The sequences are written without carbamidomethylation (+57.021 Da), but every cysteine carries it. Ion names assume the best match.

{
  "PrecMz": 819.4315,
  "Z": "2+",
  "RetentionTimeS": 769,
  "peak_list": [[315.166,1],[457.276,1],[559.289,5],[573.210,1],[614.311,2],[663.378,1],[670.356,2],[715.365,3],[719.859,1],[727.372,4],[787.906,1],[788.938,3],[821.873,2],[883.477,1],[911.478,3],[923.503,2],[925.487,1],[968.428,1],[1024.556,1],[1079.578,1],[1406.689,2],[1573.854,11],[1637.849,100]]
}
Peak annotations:
- y5, 559.289
- y7, 727.372
- y9, 923.503
- y10, 1024.556
- y14++, 719.859
- b3, 315.166
- b6, 614.311
- b7, 715.365
- b9, 911.478
- b11, 1079.578
- y7-CH4SO, 663.378
- precursor, 1637.849
Potential peptides:
  KADGLETPVPAPPAM[Oxidation]K (90%)
Theoretical neutral mass: 1636.8494 Da | Intensity explained: 83% | Source protein: Uncharacterized protein (Amuc_1656, B2UM31) | Position in protein: 181-196 | Species: Akkermansia muciniphila | Precursor neutral mass: 1636.848 Da | Residues the ladder does not order: K1-A2, G4-E6, P8-V9, P10-A11, P12-K16

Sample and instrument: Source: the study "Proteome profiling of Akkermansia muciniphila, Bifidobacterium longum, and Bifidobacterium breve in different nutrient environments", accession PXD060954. Derived from Akkermansia muciniphila ATCC BAA-835. The proteins underwent trypsin digestion. Data were collected on timsTOF Pro.